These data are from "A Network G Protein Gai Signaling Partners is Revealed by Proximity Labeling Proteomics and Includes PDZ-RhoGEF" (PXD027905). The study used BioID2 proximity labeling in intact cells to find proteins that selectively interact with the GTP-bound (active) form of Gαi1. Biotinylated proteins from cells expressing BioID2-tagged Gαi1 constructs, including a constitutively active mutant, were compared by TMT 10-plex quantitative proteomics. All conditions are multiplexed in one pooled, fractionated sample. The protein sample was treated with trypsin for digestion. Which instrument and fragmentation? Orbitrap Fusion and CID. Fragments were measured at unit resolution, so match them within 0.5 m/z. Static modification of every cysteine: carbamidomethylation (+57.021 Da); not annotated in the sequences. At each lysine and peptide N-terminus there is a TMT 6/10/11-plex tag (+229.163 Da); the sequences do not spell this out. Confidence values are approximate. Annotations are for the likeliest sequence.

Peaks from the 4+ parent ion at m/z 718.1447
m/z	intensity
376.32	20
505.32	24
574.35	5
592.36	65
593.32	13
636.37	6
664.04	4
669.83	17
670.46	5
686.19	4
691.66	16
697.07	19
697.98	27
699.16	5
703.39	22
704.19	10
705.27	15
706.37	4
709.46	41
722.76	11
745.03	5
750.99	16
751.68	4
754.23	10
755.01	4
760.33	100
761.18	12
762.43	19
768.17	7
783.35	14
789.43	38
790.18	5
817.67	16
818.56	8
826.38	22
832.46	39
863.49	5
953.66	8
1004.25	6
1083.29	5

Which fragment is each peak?
y1	376.32
y2	505.32
y3	592.36
y5	762.43
y6	863.49
b12²⁺	768.17
b13²⁺	817.67
b16²⁺	953.66
b17²⁺	1004.25
b17³⁺	669.83
b19²⁺	1083.29
b19³⁺	722.76
b21³⁺	789.43
b22³⁺	832.46
y3-H2O	574.35
y13²⁺ or b20³⁺	760.33
y3 13C	593.32

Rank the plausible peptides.
SVFQGHVTHQALVGTNTTGISEK, probability 99%

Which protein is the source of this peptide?
Interferon-induced protein 44 (IFI44, Q8TCB0), residues 208 to 230.

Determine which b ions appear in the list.
b12, b13, b16, b17, b19, b21 and b22.

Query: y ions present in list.
y1, y2, y3, y5 and y6.